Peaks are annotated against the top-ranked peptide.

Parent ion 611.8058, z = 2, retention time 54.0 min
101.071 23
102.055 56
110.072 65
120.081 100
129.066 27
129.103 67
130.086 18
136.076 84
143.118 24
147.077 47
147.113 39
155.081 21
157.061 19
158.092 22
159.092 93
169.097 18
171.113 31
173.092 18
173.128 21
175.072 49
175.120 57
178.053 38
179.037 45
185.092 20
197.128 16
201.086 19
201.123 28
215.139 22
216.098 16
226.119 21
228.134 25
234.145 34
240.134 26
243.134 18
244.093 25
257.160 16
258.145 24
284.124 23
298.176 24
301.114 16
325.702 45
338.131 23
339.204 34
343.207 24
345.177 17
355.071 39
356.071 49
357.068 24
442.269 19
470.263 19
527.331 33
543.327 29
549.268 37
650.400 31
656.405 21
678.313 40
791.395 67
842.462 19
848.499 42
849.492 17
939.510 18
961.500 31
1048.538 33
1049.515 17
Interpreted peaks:
immonium E 102.055
y1-H2O 129.103
y1-NH3 130.086
a2 147.077
y1 147.113
b2-H2O 157.061
immonium W 159.092
b2 175.072
y2 234.145
int. SGL-H2O 240.134
b3-H2O 244.093
int. SGL 258.145
b4-H2O 301.114
y3-H2O 345.177
y4 549.268
y5 678.313
y6 791.395
y8 961.500
y9 1048.538
Assignment: SSSGLLEWESK - 99%
Molecular formula: C53H83N13O20
Monoisotopic mass: 1221.5877 Da
Share of listed intensity explained: 35%
Bond coverage: 7 of 10
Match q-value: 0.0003
From protein: Heterogeneous nuclear ribonucleoprotein L (HNRNPL, P14866)
Position in protein: 542-552
Precursor neutral mass: 1221.597 Da

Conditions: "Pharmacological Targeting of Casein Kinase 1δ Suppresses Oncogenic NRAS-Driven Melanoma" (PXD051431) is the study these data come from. The specimen is from Homo sapiens. The sample: strain: SK-MEL-103; material: cells; treatment: bait: empty vector (FLAG-S); extract: tandem affinity purification (anti-FLAG then S-protein). Digestion of the proteins employed trypsin. The instrument in this experiment was Q Exactive; ions were fragmented by HCD.